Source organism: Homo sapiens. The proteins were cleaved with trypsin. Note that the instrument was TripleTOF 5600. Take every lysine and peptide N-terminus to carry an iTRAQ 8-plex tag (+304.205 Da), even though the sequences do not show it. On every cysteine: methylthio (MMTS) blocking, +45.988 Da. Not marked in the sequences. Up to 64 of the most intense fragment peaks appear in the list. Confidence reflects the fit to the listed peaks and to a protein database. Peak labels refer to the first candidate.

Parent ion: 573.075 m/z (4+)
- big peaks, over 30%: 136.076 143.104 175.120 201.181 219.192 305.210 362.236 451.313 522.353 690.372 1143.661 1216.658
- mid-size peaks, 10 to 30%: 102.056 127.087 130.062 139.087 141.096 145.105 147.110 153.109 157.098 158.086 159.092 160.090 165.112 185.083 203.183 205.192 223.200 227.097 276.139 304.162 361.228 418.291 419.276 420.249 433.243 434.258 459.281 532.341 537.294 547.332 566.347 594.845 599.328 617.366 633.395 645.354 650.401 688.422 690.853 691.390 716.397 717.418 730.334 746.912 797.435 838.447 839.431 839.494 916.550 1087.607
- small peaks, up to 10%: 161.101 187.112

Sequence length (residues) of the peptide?
Number of residues: 14.

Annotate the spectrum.
451.313: y1 +K, 522.353: y2 +A, 418.291: b1 +L, 916.550: b5, 1087.607: b7 +GN, 1216.658: b8 +E, 690.372: b9 2+ +Y, 746.912: b10 2+ +L, 633.395: y3-NH3, 102.056: Imm-E, 136.076: Imm-Y, 305.210: tag ion

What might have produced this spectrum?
{"LRLNDGNEYLFQAK": 0.99}

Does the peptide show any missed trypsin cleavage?
1 missed, following R2.